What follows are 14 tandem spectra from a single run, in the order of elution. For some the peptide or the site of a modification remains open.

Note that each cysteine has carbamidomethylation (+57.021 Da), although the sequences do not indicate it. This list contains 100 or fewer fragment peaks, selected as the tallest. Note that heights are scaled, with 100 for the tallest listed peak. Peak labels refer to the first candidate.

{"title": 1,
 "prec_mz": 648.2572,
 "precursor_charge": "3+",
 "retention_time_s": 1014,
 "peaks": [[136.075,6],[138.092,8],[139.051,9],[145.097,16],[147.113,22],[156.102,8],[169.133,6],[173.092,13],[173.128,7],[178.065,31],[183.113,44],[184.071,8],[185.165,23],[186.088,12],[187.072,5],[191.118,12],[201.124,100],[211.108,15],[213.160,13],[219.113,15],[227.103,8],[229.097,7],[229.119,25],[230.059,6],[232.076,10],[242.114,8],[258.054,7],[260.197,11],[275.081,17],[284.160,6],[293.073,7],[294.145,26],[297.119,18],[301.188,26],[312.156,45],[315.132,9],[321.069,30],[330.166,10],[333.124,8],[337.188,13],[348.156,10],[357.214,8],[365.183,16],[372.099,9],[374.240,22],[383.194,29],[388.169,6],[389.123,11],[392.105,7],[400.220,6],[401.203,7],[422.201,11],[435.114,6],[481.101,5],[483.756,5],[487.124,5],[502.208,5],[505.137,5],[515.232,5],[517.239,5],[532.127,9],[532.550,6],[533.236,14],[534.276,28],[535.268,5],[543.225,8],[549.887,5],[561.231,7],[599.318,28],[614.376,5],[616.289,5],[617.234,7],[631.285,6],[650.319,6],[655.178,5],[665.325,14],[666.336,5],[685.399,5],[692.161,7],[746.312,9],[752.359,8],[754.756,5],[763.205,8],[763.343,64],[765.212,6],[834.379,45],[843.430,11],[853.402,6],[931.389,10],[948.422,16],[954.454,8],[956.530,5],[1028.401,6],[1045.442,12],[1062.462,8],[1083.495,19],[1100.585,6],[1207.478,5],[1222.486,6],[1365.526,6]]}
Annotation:
201.12  a2
763.34  y6
834.38  y7
312.16  b3-H2O
383.19  b4-H2O
534.28  y4
229.12  b2
374.24  y3
147.11  y1
948.42  y8
211.11  b2-H2O
533.24  a5
1045.44  y9-NH3
260.20  y2
389.12  CNN internal
931.39  y8-NH3
330.17  b3
746.31  y6-NH3
543.23  b5-H2O
357.21  y3-NH3
333.12  TAC internal
1062.46  y9
401.20  b4
392.11  ACC internal
561.23  b5
1222.49  y10
631.29  y5-NH3
435.11  CCN internal
517.24  y4-NH3
481.10  CCC internal
502.21  NCNL internal
Rank 1: EVTACCCNNADNCNLK (confident)
PTMs: only the fixed ones

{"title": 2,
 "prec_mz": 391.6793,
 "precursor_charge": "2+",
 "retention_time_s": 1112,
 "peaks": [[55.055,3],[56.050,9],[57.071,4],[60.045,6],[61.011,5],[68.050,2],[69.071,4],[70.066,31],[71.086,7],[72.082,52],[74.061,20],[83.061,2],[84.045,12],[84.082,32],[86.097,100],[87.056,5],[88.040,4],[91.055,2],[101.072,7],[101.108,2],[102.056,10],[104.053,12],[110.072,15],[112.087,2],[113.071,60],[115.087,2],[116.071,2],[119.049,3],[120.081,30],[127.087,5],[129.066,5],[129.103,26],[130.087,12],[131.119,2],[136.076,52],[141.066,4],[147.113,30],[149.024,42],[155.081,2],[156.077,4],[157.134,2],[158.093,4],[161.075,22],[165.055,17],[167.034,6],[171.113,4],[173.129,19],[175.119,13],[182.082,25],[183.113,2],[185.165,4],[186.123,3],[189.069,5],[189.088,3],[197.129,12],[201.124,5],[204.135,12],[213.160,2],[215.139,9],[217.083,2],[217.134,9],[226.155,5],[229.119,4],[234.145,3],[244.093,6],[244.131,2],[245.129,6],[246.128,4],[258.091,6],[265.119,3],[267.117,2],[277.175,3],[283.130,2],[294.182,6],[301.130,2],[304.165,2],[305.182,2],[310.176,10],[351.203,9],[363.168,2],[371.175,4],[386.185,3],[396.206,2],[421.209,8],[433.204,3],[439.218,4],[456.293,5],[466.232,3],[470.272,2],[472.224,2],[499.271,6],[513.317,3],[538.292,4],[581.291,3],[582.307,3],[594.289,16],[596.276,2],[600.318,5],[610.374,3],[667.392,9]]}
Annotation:
84.08  Imm-K-NH3
120.08  Imm-F
147.11  y1
129.10  y1-H2O
161.08  a2
594.29  y6
104.05  Imm-M
130.09  y1-NH3
204.14  y2
351.20  y3
189.07  b2
88.04  Imm-D
186.12  y2-H2O
466.23  y4
101.11  Imm-K
363.17  y7^2+
Rank 1: GMGADFGK (confident)
PTMs: none

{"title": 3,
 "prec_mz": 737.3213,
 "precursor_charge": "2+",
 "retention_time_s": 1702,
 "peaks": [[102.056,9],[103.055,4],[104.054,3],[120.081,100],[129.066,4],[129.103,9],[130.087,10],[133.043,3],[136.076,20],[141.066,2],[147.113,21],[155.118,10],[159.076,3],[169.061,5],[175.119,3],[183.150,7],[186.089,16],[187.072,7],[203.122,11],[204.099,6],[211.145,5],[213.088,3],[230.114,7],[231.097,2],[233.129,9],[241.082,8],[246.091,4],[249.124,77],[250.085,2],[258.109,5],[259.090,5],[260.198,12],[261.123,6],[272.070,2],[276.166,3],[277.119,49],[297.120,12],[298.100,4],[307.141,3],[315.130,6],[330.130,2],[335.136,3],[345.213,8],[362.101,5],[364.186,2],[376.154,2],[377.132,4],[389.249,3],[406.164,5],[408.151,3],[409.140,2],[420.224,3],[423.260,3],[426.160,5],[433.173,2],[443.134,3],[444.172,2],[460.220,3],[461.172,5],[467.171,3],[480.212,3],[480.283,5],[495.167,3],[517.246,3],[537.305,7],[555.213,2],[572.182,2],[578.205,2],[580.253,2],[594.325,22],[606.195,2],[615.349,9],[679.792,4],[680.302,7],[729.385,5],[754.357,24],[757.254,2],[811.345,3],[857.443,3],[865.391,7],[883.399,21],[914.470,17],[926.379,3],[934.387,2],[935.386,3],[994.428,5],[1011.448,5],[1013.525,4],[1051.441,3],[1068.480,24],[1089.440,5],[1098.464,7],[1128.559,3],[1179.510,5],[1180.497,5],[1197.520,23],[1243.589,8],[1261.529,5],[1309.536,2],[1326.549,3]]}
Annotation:
120.08  Imm-F
249.12  a2
277.12  b2
1068.48  y10
754.36  y7
1197.52  y11
594.33  y6
883.40  y8
147.11  y1
136.08  Imm-Y
186.09  GQ internal
260.20  y2
297.12  EGQ-H2O internal
130.09  y1-NH3
102.06  Imm-E
129.10  y1-H2O
187.07  EG internal
537.31  y5
230.11  QE-CO internal
865.39  y8-H2O
315.13  EGQ internal
1179.51  y11-H2O
169.06  EG-H2O internal
480.28  y4
1180.50  y11-NH3
994.43  y9-NH3
406.16  b3
258.11  QE internal
423.26  y3
159.08  EG-CO internal
133.04  Imm-C(cam)
335.14  GGGY internal
444.17  EEGQ internal
Rank 1: FEEGQECGGGYLK (confident)
PTMs: only the fixed ones

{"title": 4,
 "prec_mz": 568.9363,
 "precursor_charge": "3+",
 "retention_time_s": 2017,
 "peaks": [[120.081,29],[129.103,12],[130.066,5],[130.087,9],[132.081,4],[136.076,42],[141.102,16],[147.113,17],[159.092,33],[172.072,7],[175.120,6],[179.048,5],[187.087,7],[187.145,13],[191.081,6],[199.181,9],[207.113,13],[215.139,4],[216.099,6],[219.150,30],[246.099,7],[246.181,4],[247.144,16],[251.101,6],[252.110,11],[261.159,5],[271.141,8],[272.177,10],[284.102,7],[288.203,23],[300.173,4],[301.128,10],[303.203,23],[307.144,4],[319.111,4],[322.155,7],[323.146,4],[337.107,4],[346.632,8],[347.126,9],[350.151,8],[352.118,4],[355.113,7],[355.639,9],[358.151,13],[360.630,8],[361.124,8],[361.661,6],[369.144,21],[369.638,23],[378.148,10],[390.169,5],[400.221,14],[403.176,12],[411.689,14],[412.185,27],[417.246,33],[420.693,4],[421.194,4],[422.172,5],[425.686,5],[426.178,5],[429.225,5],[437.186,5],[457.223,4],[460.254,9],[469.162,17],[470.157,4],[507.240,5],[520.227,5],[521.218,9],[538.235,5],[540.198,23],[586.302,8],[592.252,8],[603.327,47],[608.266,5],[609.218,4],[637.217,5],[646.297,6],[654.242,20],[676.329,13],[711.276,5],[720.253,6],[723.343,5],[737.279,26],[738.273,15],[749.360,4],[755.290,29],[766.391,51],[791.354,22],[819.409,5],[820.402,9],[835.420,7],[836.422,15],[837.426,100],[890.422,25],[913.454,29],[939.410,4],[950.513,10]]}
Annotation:
837.43  y7
766.39  y6
603.33  y5
136.08  Imm-Y
159.09  Imm-W
417.25  y4
755.29  b7
737.28  b7-H2O
369.64  b7-NH3^2+
540.20  b5
303.20  y3
369.14  b7-H2O^2+
654.24  b6
147.11  y1
469.16  b4
400.22  y4-NH3
358.15  WNG internal
187.15  TL-CO internal
129.10  y1-H2O
252.11  HN internal
301.13  WN internal
950.51  y8
378.15  b7^2+
130.09  y1-NH3
820.40  y7-NH3
521.22  YWNG internal
271.14  NGV internal
586.30  y5-NH3
350.15  YW internal
322.16  YW-CO internal
172.07  NG internal
216.10  NT internal
637.22  b6-NH3
426.18  b8-NH3^2+
425.69  b8-H2O^2+
457.22  WNGV internal
323.15  HNA internal
319.11  b6-NH3^2+
337.11  b3-H2O
246.18  y2
215.14  TL internal
939.41  b9
749.36  y6-NH3
Rank 1: GCHNANTLAYWNGVK (confident)
PTMs: only the fixed ones

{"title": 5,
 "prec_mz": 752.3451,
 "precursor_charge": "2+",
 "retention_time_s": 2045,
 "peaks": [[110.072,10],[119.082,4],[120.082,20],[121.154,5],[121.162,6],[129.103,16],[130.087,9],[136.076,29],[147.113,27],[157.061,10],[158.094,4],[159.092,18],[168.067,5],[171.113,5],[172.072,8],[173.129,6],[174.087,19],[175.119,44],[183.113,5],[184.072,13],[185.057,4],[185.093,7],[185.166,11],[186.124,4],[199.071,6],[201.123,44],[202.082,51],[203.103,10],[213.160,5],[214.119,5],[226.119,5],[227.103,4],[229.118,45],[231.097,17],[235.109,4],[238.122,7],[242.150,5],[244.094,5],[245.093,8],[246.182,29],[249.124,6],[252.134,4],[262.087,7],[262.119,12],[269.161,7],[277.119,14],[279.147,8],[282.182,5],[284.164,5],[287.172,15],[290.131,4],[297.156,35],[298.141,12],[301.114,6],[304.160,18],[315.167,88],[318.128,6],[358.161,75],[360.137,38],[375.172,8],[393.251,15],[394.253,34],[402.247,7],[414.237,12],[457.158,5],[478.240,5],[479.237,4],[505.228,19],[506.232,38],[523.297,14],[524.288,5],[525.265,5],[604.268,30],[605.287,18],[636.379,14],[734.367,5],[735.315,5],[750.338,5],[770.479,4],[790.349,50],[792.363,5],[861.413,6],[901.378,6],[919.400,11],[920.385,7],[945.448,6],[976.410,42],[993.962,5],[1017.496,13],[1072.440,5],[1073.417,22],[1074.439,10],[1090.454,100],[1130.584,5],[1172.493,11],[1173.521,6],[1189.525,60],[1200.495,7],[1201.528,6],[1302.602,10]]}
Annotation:
1090.45  y9
315.17  b3
1189.53  y10
202.08  b2
790.35  y6
175.12  y1
201.12  SL internal
976.41  y8
297.16  b3-H2O
604.27  y5
1073.42  y9-NH3
174.09  a2
159.09  Imm-W
304.16  y2
287.17  a3
184.07  b2-H2O
414.24  b4
298.14  b3-NH3
185.17  LV-CO internal
919.40  y7
1172.49  y10-NH3
1302.60  y11
172.07  NG internal
301.11  NGE internal
173.13  SL-CO internal
901.38  y7-H2O
213.16  LV internal
1072.44  y9-H2O
244.09  NE internal
183.11  SL-H2O internal
214.12  VN internal
158.09  y1-NH3
185.06  b2-NH3
186.12  VN-CO internal
Rank 1: NSLVNGEWGNEER (confident)
PTMs: none

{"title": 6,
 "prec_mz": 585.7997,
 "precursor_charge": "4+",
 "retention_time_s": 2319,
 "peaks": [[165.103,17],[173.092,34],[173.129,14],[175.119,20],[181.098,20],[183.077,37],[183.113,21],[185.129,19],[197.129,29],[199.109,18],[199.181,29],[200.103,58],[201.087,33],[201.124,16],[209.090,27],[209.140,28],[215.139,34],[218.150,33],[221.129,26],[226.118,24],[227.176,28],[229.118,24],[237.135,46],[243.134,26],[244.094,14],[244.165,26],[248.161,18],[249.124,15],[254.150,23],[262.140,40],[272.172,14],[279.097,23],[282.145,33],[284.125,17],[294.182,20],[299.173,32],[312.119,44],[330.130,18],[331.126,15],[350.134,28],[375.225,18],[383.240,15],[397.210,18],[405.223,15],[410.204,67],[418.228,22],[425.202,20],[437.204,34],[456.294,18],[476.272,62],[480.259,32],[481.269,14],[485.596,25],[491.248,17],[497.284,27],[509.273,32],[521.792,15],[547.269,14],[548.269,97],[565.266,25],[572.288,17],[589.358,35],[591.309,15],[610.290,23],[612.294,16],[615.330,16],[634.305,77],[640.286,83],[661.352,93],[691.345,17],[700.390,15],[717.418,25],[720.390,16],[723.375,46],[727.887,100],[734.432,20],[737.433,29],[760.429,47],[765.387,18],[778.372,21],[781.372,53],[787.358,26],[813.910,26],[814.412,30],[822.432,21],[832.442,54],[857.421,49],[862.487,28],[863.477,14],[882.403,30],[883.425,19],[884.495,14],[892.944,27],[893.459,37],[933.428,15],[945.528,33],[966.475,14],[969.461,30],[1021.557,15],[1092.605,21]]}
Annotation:
727.89  y13^2+
857.42  y16^2+
312.12  b3-H2O
183.08  b2-H2O
173.09  a2
201.09  b2
814.41  y15^2+ isotope
737.43  y7
892.94  y17^2+
813.91  y15^2+
485.60  y13^3+
1092.61  y10
425.20  b4-H2O
330.13  b3
615.33  y11^2+
1021.56  y9
383.24  y3
884.50  y8
Rank 1: EAELLASGDPQHAHFSGPLHVK (confident)
PTMs: none

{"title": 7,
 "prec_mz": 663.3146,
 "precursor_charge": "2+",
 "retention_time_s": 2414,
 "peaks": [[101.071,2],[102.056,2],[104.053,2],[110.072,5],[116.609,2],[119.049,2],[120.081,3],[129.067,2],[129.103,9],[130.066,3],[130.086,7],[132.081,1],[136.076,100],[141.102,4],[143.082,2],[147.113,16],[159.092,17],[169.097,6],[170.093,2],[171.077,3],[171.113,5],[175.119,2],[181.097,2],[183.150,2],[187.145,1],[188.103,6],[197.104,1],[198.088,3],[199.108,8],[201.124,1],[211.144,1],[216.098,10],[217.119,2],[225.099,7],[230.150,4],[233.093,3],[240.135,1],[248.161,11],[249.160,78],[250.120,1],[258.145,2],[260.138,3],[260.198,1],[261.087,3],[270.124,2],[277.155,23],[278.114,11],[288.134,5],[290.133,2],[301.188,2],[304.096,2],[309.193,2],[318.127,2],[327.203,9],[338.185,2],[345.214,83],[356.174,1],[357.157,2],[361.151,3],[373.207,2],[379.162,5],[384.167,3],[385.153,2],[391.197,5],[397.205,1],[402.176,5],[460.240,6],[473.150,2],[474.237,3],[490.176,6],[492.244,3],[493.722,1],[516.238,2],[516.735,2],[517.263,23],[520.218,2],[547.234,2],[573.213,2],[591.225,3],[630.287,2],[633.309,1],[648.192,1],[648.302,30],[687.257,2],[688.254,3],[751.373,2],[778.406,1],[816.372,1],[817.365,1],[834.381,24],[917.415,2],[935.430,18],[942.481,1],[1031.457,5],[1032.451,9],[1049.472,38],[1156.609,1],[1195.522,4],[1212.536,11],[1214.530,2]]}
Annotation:
136.08  Imm-Y
345.21  y3
249.16  a2
1049.47  y9
648.30  y6
834.38  y7
277.16  b2
517.26  y5
935.43  y8
159.09  Imm-W
147.11  y1
278.11  YN internal
248.16  y2
1212.54  y10
216.10  NT internal
129.10  y1-H2O
1032.45  y9-NH3
327.20  y3-H2O
199.11  PT internal
130.09  y1-NH3
460.24  y4
490.18  WMGD internal
188.10  NT-CO internal
288.13  TW internal
1031.46  y9-H2O
402.18  NTW internal
391.20  b3
379.16  YNT internal
171.11  PT-CO internal
230.15  y2-H2O
361.15  YNT-H2O internal
384.17  NTW-H2O internal
260.14  TW-CO internal
474.24  b4-H2O
198.09  NT-H2O internal
492.24  b4
318.13  WM internal
917.42  y8-H2O
104.05  Imm-M
516.74  y9-H2O^2+ isotope
270.12  TW-H2O internal
516.24  y9-H2O^2+
181.10  PT-H2O internal
630.29  y6-H2O
290.13  WM-CO internal
304.10  MGD internal
250.12  YN-CO internal
816.37  y7-H2O
Rank 1: IYNTWMGDPTK (confident)
PTMs: none

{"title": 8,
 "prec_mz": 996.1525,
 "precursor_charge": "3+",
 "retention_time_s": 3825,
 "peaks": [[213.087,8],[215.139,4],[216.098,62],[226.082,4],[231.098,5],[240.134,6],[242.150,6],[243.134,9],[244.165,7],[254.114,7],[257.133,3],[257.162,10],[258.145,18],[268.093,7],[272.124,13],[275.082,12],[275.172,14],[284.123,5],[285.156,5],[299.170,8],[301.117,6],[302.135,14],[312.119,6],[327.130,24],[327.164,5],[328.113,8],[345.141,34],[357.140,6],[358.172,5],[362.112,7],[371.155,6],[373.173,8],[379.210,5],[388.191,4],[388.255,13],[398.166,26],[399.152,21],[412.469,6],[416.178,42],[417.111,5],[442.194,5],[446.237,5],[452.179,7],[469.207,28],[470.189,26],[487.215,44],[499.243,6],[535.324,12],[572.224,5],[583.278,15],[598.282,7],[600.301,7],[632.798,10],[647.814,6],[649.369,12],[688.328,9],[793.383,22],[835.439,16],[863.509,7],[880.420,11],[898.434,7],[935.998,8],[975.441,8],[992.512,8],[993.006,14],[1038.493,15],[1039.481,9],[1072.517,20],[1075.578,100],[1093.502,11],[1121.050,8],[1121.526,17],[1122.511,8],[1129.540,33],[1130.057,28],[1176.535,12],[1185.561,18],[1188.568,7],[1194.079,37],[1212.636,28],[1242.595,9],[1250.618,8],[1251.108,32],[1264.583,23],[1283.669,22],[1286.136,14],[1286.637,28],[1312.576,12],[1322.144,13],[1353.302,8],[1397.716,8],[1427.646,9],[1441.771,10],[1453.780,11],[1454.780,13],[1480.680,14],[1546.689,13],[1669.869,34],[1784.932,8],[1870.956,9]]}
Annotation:
1075.58  y9
216.10  b2
487.22  b5
416.18  b4
1194.08  y21^2+
345.14  b3
1669.87  y15
1129.54  y20^2+
469.21  b5-H2O
1286.64  y23^2+ isotope
1212.64  y10
470.19  b5-NH3
398.17  b4-H2O
327.13  b3-H2O
1283.67  y11
399.15  b4-NH3
1072.52  y19^2+
1185.56  y21-NH3^2+
258.15  y2-NH3
835.44  y15^2+
583.28  b6-NH3
1286.14  y23^2+
993.01  y18^2+ isotope
302.14  TEA internal
275.17  y2
1454.78  y13 isotope
388.26  y3
272.12  EAA internal
649.37  y5
275.08  NC internal
535.32  y4
1453.78  y13
257.16  y2-H2O
688.33  PDLTNF internal
243.13  LE internal
328.11  b3-NH3
373.17  TEAA internal
1121.05  y20-NH3^2+
213.09  PD internal
1250.62  y22^2+
992.51  y18^2+
254.11  EAA-H2O internal
362.11  CNS internal
600.30  b6
863.51  y7
242.15  LQ internal
231.10  TE internal
379.21  GLAH internal
284.12  TEA-H2O internal
215.14  LT internal
Rank 1: NTEAALENCNSISEGLAHPDLTNFLQK (confident)
PTMs: only the fixed ones

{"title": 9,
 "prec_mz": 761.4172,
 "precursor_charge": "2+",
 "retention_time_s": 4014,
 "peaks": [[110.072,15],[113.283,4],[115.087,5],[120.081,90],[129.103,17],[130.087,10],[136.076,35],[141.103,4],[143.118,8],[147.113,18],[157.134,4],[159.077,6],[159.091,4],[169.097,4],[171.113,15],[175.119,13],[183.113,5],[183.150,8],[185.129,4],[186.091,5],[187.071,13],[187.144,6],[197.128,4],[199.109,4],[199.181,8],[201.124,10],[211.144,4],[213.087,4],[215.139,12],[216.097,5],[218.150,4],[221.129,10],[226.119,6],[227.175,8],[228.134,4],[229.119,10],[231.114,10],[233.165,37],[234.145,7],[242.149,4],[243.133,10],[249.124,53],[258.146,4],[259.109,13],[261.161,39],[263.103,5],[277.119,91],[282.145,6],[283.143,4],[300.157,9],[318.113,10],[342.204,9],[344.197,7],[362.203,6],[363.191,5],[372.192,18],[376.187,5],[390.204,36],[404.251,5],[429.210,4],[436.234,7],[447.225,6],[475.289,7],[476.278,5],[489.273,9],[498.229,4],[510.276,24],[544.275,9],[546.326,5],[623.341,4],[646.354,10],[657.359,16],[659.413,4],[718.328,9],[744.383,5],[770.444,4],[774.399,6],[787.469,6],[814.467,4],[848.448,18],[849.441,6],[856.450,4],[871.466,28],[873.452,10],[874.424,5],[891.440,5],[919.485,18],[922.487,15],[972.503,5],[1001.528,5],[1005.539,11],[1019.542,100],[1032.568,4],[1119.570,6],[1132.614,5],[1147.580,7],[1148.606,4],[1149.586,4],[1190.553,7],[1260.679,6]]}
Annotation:
1019.54  y9
277.12  b2
120.08  Imm-F
249.12  a2
261.16  FL internal
233.17  FL-CO internal
390.20  b3
510.28  y9^2+
147.11  y1
372.19  b3-H2O
129.10  y1-H2O
657.36  PPTTFI internal
922.49  y8
171.11  PT-CO internal
259.11  b2-H2O
130.09  y1-NH3
201.12  IS internal
300.16  PTT internal
544.28  PPTTF internal
199.18  LL-CO internal
227.18  LL internal
183.15  LP-CO internal
362.20  a3
447.23  PTTF internal
282.15  PTT-H2O internal
1001.53  y9-H2O
476.28  y4
183.11  IS-H2O internal
363.19  y3
199.11  PT internal
211.14  LP internal
258.15  y2-H2O
623.34  y5
Rank 1: EFLLPPTTFISEK (confident)
PTMs: none

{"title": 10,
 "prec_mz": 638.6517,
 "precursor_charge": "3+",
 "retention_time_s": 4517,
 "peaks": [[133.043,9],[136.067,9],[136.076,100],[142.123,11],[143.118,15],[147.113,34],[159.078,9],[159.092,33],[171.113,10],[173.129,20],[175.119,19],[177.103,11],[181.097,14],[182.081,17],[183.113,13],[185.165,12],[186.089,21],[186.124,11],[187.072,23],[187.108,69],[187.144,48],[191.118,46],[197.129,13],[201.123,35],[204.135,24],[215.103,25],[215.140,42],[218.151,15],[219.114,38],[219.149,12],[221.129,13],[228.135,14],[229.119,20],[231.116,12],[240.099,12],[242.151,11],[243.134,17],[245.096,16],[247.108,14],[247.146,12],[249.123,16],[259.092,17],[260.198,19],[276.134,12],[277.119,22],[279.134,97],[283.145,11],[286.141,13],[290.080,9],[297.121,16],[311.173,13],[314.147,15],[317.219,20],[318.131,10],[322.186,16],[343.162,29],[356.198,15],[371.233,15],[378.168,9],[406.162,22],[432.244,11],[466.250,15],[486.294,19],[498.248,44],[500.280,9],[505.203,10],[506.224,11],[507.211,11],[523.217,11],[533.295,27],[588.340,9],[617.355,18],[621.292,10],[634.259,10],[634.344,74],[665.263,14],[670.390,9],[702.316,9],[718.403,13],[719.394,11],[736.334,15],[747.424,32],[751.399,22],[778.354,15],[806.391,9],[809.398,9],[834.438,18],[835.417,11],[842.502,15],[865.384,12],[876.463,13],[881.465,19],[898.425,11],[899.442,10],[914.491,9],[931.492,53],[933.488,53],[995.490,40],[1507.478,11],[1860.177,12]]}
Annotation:
136.08  Imm-Y
931.49  y8-CH4SO
187.14  a2
498.25  y8^2+
215.14  b2
995.49  y8
201.12  y2-NH3
147.11  y1
159.09  Imm-W
751.40  y6
406.16  FEE internal
834.44  y7-CH4SO
466.25  y8-CH4SO^2+
218.15  y2
665.26  PM[Oxidation]YEQ internal
197.13  b2-H2O
507.21  TFEE internal
588.34  y5
378.17  TFE internal
Rank 1: LTFEEWLPM[Oxidation]YEQLAK (confident)
PTMs: oxidation on M9

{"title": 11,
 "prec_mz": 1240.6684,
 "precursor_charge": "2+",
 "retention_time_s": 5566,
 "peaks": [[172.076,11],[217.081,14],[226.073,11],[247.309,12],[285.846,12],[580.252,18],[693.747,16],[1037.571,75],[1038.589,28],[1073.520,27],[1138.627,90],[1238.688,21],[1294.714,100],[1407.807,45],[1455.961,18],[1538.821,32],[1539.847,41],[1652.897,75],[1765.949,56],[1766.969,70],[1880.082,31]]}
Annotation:
1294.71  y12
1138.63  y10
1652.90  y15
1037.57  y9
1765.95  y16
1407.81  y13
1538.82  y14
1073.52  b11
217.08  SE internal
Rank 1: VGASESALLNMLGVTPFSYGLVVR (probable)
PTMs: none

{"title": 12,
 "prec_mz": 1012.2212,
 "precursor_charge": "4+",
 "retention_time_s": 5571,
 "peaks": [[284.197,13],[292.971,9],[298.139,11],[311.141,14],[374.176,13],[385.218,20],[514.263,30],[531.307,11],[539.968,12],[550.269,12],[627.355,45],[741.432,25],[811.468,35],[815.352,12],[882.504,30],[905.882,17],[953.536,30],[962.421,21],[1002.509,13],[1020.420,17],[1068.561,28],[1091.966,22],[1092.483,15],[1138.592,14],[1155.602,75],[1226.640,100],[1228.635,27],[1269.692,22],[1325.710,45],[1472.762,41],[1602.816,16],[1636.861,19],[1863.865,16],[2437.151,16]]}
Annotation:
1226.64  y12
1155.60  y11
1325.71  y13
1472.76  y14
811.47  y7
882.50  y8
953.54  y9
514.26  y4
1068.56  y10
1091.97  b19^2+
385.22  y3
311.14  YF internal
374.18  b3
Rank 1: MEISDSTTAVRPFDSDDWEVEYFVASDAAAIIEHTK (probable)
PTMs: none

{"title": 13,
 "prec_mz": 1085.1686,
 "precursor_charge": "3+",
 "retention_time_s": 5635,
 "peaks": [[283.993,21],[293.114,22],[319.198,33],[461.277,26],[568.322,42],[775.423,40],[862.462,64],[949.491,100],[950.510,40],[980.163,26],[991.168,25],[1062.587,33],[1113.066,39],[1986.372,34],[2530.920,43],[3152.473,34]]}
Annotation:
949.49  y11
862.46  y10
775.42  y9
319.20  y3
1062.59  y12
461.28  y5
293.11  YE internal
Rank 1: FNVGEDCPLFDGLYEFCQLSSGGSLAAATK (possible)

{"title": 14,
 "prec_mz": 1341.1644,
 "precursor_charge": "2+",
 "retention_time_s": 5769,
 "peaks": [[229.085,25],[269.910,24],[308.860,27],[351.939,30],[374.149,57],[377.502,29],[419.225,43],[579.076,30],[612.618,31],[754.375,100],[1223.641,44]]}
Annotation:
754.38  y8
374.15  b3
419.23  y5
Rank 1: MNQIDEDATLSQLANALVTSFGASGK (possible)

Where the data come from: Digestion of the proteins employed trypsin. How were the ions fragmented? By HCD.